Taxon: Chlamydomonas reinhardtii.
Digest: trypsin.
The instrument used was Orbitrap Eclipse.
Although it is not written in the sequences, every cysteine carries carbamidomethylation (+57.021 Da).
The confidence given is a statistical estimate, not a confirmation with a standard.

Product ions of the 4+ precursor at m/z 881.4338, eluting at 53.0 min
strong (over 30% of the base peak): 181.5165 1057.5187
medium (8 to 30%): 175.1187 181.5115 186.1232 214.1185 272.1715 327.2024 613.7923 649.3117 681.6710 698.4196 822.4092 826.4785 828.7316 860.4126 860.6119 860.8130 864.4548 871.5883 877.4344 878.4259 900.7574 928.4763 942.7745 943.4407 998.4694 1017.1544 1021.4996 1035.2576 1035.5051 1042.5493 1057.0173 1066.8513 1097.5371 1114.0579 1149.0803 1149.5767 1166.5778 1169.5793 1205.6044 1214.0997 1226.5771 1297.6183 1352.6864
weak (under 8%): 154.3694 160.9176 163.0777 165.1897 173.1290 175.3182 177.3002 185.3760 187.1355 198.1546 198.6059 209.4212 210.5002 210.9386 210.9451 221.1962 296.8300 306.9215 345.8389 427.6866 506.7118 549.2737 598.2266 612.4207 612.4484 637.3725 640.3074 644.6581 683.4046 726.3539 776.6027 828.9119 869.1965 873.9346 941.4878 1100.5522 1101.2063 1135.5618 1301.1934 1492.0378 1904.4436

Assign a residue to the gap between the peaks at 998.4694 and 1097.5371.
The distance between the peaks is 99.0677, which fits the residue mass of valine (V), 99.0684.

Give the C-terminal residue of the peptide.
R = arginine.

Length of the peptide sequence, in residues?
Number of residues: 31.

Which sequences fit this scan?
NVLFHDASNVEAIACLAAHHFYTDQPEIALR, probability 0.99

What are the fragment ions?
* 175.12 = y1
* 186.12 = a2
* 214.12 = b2
* 327.20 = b3
* 549.27 = b10^2+
* 613.79 = b11^2+
* 640.31 = b12-H2O^2+
* 649.31 = b12^2+
* 698.42 = y6
* 726.35 = b6
* 826.48 = y7
* 998.47 = b9
* 1017.15 = y27^3+
* 1021.50 = y17^2+
* 1042.55 = y9
* 1057.02 = y18^2+
* 1057.52 = y18^2+ isotope
* 1097.54 = b10
* 1149.08 = y20^2+
* 1149.58 = y20^2+ isotope
* 1205.60 = y10
* 1226.58 = b11
* 1297.62 = b12
* 1352.69 = y11

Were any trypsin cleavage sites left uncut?
It has none.

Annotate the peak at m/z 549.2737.
Ion b10^2+ is the peak at m/z 549.2737: the first 10 residues (NVLFHDASNV), charge 2+.

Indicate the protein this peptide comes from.
Uncharacterized protein (CHLRE_16g666500v5, A0A2K3CTW3), residues 364 to 394 (shared; other genes: 1).